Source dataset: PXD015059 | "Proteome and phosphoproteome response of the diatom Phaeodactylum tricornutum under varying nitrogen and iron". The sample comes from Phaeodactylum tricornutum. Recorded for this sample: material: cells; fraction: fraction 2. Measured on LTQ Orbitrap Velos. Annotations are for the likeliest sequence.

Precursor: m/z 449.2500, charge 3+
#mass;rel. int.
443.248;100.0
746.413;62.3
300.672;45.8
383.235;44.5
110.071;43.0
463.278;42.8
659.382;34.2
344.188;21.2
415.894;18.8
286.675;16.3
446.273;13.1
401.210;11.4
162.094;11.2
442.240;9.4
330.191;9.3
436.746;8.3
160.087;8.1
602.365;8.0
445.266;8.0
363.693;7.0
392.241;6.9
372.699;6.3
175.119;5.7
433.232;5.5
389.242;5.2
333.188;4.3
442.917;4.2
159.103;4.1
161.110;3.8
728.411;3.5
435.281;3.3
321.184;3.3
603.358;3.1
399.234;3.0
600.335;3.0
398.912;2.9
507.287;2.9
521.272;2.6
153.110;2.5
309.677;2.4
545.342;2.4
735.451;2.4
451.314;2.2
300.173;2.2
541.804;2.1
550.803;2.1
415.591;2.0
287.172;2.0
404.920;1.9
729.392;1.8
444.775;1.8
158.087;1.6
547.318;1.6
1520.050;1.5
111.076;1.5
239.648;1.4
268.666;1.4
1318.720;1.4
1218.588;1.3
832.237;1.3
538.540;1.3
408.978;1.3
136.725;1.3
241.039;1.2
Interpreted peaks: immonium H (110.071), immonium H isotope (111.076), y1+ (175.119), b3++ (300.672), y7-H2O++ (321.184), y7++ (330.191), y3+ (333.188), b4++ (344.188), b5-H2O++ (363.693), b5++ (372.699), b1+ (392.241), b6++ (401.210), y9-H2O++ (433.232), a2+ (435.281), y9++ (442.240), parent-H2O+++ (443.248), b2-H2O+ (445.266), y4+ (446.273), b2+ (463.278), b8++ (507.287), b9-H2O++ (541.804), y5+ (545.342), b9++ (550.803), b3+ (600.335), y6+ (602.365), y6+ isotope (603.358), y7+ (659.382), y8-H2O+ (728.411), y8-NH3+ (729.392), y8+ (746.413)
Candidate sequences:
- (itraq8)-SAHSGGVLSAR	90%
Modifications: an iTRAQ 8-plex tag on the N-terminus
Molecular formula: C49[13C]7H96N19[15N]O18
Monoisotopic mass: 1344.7417 Da
Mass error: -10.0 ppm
Backbone bonds with an ion: 10 of 10
Stretches of unproven order: none